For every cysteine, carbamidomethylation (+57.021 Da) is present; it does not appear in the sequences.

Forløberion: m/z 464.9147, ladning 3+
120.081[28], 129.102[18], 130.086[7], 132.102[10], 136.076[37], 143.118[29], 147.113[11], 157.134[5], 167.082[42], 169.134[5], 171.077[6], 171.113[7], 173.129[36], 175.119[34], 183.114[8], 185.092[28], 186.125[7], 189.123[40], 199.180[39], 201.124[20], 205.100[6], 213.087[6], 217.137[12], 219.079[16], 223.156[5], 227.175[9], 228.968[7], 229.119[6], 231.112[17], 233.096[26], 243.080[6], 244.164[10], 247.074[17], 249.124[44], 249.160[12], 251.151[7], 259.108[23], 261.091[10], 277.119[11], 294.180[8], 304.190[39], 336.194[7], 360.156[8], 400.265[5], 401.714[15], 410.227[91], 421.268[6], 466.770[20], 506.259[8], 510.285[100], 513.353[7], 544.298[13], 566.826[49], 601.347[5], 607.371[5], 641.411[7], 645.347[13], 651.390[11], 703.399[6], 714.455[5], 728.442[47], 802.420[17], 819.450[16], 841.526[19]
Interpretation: EMISLPDYIRR
Estimated confidence: 99%
Molecular formula: C61H101N17O18S
Theoretical neutral mass: 1391.7231 Da
Mass error: -0.6 ppm
Share of listed intensity explained: 39%
Cleavages seen: 6 of 10
Measured neutral mass: 1391.722 Da
Annotated peaks:
m/z 136.076: Imm-Y
m/z 175.119: y1
m/z 233.096: a2
m/z 243.080: b2-H2O
m/z 261.091: b2
m/z 304.190: y4++
m/z 401.714: y6-NH3++
m/z 410.227: y6++
m/z 466.770: y7++
m/z 510.285: y8++
m/z 566.826: y9++
m/z 607.371: y4
m/z 802.420: y6-NH3
m/z 819.450: y6

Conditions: Sample conditions: organism: Metallosphaera javensis; material: whole cells; treatment: none (host monoculture). Peptides were generated by digestion with trypsin. For these measurements the instrument was Orbitrap Exploris 480 and fragmentation was done by HCD.